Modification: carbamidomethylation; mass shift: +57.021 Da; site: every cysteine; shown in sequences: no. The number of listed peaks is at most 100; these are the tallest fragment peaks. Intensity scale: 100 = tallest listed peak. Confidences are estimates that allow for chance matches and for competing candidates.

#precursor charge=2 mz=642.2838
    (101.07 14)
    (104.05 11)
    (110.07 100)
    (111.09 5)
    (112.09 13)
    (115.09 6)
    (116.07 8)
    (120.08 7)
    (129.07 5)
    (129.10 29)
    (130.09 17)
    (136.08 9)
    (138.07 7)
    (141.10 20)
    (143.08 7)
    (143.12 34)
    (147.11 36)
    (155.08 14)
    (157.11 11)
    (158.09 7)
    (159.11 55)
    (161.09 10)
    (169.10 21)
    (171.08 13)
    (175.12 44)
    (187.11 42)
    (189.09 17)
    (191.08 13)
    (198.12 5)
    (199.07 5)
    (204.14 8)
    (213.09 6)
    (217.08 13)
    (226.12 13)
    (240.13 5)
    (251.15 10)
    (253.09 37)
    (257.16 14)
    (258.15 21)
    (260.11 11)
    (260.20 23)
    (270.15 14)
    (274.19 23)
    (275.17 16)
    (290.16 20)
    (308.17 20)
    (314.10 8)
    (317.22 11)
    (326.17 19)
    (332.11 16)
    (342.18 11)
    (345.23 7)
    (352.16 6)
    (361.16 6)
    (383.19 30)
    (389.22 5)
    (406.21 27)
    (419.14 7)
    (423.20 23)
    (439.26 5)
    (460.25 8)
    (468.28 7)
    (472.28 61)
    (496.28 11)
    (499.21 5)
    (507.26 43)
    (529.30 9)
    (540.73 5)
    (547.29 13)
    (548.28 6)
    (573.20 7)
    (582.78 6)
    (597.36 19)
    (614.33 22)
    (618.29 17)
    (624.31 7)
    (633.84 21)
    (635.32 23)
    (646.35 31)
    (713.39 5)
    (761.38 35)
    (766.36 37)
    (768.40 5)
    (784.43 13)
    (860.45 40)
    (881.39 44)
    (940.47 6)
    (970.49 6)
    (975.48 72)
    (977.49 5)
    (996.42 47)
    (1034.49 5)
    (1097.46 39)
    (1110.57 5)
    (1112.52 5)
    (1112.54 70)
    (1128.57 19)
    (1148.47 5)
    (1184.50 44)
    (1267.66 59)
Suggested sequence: VSTDDMQTMQK (almost certain, 99%)
PTMs: none; Theoretical neutral mass: 1282.5533 Da; Matched intensity: 34%; Bonds covered: 10 of 10; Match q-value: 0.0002; Protein: Acyl-homoserine lactone acylase QuiP (quiP, A0ABY3Z5H8); Protein's organism: Streptomyces rimosus; Observed mass: 1282.553 Da; Order not shown by the fragments: none
Assignments: 159.11 a2, 996.42 y8, 881.39 y7, 1184.50 y10, 507.26 y4, 187.11 b2, 1097.46 y9, 766.36 y6, 147.11 y1, 129.10 y1-H2O, 406.21 y3, 635.32 y5, 169.10 b2-H2O, 258.15 y2-NH3, 618.29 y5-NH3, 130.09 y1-NH3, 332.11 int TDD, 275.17 y2, 101.07 immonium Q, 270.15 b3-H2O, 257.16 y2-H2O, 104.05 immonium M, 314.10 int TDD-H2O, 419.14 int STDD, 361.16 int MQT

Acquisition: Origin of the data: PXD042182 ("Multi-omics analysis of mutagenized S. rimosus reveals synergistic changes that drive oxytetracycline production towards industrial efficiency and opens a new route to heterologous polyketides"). The sample comes from Streptomyces rimosus subsp. rimosus. Digestion was done with trypsin. Acquired on Q Exactive HF. These are deconvoluted peaks, so an ion of higher charge, the precursor included, can appear at its 1+ m/z.